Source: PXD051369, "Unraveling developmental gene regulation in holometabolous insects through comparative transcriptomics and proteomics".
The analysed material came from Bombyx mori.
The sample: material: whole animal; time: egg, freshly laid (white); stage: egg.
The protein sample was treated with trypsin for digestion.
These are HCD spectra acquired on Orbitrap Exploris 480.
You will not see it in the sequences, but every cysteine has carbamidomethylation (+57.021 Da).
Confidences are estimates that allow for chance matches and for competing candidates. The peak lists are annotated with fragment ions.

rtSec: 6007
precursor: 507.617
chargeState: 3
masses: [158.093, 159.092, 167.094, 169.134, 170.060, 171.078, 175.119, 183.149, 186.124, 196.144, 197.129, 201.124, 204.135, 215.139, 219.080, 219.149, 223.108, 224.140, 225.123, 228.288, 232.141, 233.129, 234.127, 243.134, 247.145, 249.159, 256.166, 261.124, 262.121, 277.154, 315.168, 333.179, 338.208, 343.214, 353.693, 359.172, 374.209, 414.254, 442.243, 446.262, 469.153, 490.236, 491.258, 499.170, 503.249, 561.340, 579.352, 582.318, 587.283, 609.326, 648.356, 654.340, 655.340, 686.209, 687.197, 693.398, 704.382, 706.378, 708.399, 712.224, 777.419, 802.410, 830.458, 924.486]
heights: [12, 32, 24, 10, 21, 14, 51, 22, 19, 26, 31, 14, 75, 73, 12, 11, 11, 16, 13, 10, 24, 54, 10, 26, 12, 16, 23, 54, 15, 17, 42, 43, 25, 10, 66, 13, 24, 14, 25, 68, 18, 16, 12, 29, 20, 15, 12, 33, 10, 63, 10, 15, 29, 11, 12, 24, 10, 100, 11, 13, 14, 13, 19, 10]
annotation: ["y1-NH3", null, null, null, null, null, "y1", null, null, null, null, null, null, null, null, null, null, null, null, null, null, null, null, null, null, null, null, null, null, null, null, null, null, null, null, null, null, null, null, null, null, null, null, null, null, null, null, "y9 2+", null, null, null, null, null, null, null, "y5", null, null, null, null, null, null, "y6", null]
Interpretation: FPIGYLHYELLR (prob. 90%)
Mods: none
Elemental formula: C75H109N17O17
Monoisotopic mass: 1519.8187 Da
Bond coverage: 4 of 11
Order not shown by the fragments: F1-I3, G4-L6, Y8-L11